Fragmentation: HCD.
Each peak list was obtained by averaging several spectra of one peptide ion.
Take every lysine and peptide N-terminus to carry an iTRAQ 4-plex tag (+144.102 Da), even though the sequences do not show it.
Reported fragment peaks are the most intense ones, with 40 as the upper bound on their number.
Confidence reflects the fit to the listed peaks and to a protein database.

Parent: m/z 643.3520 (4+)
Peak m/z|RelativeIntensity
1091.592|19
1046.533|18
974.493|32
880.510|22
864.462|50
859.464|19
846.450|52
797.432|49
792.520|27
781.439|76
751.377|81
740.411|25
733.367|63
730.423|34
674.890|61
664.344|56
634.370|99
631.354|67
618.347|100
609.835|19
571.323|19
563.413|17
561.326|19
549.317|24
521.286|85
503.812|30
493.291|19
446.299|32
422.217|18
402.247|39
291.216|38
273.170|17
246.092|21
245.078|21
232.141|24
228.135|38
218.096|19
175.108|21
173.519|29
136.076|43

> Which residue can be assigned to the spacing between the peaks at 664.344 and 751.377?
The step is 87.033; serine (S) has residue mass 87.032 and matches it.

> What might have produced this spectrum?
QYLDSLINMINDDVTQKK
Estimated confidence: 99%

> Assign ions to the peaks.
291.216 y1, 563.413 y2, 792.520 y4, 446.299 y5^2+, 503.812 y6^2+, 561.326 y7^2+, 618.347 y8^2+, 674.890 y9^2+, 740.411 y10^2+, 797.432 y11^2+, 273.170 b1, 549.317 b3, 664.344 b4, 751.377 b5, 864.462 b6, 1091.592 b8, 609.835 y8-NH3^2+, 733.367 b5-H2O, 846.450 b6-H2O, 218.096 internal NM-CO, 228.135 internal IN, 246.092 internal NM, 136.076 imm Y